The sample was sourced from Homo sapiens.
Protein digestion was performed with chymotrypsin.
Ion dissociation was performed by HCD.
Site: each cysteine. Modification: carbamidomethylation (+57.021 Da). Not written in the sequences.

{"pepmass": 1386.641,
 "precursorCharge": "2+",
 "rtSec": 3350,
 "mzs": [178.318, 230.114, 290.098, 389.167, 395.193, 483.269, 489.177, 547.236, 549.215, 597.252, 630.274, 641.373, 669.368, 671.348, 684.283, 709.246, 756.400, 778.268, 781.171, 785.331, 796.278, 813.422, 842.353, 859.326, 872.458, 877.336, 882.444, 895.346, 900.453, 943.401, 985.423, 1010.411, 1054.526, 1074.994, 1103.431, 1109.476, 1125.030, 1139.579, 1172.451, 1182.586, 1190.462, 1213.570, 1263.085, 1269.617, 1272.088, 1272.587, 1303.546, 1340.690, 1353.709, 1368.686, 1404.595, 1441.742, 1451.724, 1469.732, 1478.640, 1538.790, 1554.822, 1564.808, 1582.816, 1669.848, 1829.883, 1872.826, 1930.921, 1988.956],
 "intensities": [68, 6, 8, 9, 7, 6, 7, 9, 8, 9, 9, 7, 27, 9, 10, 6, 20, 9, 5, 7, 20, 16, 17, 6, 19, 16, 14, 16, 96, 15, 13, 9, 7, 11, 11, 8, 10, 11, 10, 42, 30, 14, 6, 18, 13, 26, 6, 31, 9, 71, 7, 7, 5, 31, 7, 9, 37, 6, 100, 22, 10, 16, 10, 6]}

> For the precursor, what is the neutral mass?
Computed: 2771.267 Da. Method: (m/z − 1.00728) × 2.

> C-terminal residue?
It is tyrosine (Y).

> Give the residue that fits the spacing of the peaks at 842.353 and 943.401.
The observed gap, 101.048, agrees with the residue mass of threonine (T), 101.048.

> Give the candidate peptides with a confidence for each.
TQPRSVSGSPGQSVTISCTGTSSDVGGY [very strong]

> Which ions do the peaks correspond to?
* 230.114 = b2
* 290.098 = int(SSD)
* 389.167 = int(SSDV)
* 395.193 = y4
* 483.269 = b4
* 597.252 = y6
* 641.373 = a6
* 669.368 = b6
* 684.283 = y7
* 756.400 = b7
* 785.331 = y8
* 813.422 = b8
* 842.353 = y9
* 872.458 = a9
* 882.444 = b9-H2O
* 900.453 = b9
* 943.401 = y10
* 1054.526 = b11
* 1103.431 = y11
* 1172.451 = y12-H2O
* 1182.586 = b12
* 1190.462 = y12
* 1263.085 = y26-H2O^2
* 1269.617 = b13
* 1272.088 = y26^2
* 1272.587 = y26^2+i
* 1303.546 = y13
* 1340.690 = a14
* 1368.686 = b14
* 1404.595 = y14
* 1441.742 = a15
* 1451.724 = b15-H2O
* 1469.732 = b15
* 1554.822 = a16
* 1564.808 = b16-H2O
* 1582.816 = b16
* 1669.848 = b17
* 1829.883 = b18
* 1872.826 = y19
* 1930.921 = b19